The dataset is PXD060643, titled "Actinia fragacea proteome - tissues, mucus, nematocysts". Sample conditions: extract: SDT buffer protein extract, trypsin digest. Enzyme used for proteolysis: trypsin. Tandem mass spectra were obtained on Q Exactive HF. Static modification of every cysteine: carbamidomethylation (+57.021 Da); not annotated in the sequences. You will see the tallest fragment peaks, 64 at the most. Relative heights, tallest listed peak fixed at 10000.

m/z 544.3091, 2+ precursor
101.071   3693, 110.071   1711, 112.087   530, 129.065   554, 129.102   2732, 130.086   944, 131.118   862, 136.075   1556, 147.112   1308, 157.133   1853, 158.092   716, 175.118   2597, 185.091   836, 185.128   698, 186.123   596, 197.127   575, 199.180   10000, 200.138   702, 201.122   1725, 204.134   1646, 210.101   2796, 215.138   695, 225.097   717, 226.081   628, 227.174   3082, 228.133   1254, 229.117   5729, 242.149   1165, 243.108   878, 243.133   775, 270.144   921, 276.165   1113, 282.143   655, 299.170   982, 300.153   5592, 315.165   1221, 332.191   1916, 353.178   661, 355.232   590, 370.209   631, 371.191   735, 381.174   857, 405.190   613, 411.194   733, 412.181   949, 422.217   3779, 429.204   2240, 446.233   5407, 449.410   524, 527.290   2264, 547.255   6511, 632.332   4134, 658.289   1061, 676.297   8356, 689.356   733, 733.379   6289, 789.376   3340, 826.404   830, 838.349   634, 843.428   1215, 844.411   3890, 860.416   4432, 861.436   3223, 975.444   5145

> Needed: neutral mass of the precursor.
The m/z less the proton mass (1.00728), all multiplied by 2, is 1086.604 Da.

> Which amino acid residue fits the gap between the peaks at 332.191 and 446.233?
Gap 114.042: asparagine (N), residue mass 114.043.

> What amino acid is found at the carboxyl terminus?
Lysine, written K.

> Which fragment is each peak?
147.112: y1+
204.134: y2+
332.191: y3+
446.233: y4+
632.332: y6+
733.379: y7+
861.436: y8+
227.174: b2+
355.232: b3+
129.102: y1-H2O+
130.086: y1-NH3+
186.123: y2-H2O+
315.165: y3-NH3+
429.204: y4-NH3+
843.428: y8-H2O+
844.411: y8-NH3+
422.217: y8-H2O++
199.180: a2+
101.071: immonium Q

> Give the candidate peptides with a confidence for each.
#1 LLQTSVNQGK (prob. 99%)

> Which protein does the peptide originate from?
alanine transaminase (LOC116300404, A0A6P8ICA3, Actinia tenebrosa), residues 188 to 197.

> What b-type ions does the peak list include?
b2 and b3.

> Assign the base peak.
At m/z 199.180 the ion is a2+, which denotes the first 2 residues (LL), charge 1+, minus CO.